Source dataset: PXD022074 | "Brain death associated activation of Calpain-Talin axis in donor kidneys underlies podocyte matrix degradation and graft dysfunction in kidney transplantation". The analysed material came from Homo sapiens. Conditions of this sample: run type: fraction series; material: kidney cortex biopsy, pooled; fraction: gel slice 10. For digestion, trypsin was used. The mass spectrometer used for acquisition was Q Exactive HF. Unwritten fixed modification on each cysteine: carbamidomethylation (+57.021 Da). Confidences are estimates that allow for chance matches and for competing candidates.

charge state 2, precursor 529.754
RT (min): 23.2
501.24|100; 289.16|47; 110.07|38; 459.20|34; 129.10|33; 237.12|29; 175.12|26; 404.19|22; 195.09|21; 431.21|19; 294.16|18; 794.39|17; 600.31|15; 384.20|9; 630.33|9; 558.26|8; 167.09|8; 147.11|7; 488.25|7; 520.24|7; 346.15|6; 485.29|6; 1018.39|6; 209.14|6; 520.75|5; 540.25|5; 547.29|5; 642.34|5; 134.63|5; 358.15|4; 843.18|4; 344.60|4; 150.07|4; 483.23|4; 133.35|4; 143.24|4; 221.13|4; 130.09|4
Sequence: TYGHVPN[Deamidated]GGR (very strong)
Molecular formula: C45H67N15O15
Explained intensity: 74%
Protein match: Trehalase (TREH, O43280)
Residues: 206-215
Protein's organism: Homo sapiens
Neutral mass: 1057.493 Da
Annotation:
175.12 y1
289.16 y3
404.19 y4
501.24 y5
600.31 y6
794.39 y8
459.20 b4
558.26 b5
540.25 b5-18
237.12 a2
431.21 a4
520.75 precursor-18^2
167.09 int. GH-28
195.09 int. GH
294.16 int. GHV
110.07 Imm-H